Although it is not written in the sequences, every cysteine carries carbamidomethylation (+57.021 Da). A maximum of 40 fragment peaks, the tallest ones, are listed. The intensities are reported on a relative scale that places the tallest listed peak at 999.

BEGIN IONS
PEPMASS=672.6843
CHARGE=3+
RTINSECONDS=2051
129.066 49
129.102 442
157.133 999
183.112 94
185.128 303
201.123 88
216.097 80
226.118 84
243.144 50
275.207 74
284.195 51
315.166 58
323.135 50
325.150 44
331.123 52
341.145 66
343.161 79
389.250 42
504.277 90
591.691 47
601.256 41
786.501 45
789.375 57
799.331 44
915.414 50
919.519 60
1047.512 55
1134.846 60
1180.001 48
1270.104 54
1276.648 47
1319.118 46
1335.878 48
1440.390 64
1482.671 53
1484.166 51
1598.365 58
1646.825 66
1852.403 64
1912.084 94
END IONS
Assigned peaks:
275.207  y2
389.250  y3
504.277  y4
1047.512  y9
1276.648  y11
185.128  b2
284.195  b3
129.102  y1-H2O
157.133  a2
183.112  int VT-H2O
201.123  int VT
216.097  int TN
243.144  int KN
315.166  int VTN
331.123  int NDT
343.161  int PSGT
Ranked matches: {"AIVTNPSGTKNDTNVDNKK": "high, 90%"}
PTMs: none
Elemental formula: C83H142N26O32
Intensity explained: 66%
Backbone bonds with an ion: 7 of 18
From protein: Calponin-homology (CH) domain-containing protein (MGAL_10B092334B, A0A8B6CEG0)
Protein positions: 1426-1444
Organism: Mytilus galloprovincialis
Observed mass: 2015.031 Da
Residues the ladder does not order: A1-I2, T4-G8, T9-K10, N11-V15

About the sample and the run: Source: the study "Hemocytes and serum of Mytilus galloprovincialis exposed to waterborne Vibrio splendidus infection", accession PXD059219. Sample source (organism): Mytilus galloprovincialis. Experimental condition: run type: fraction series; material: hemocytes; tmt mix: 5 control and 5 Vibrio splendidus infected pools; fraction: high pH fraction 1. The proteins were cleaved with trypsin. Instrument = LTQ Orbitrap Elite.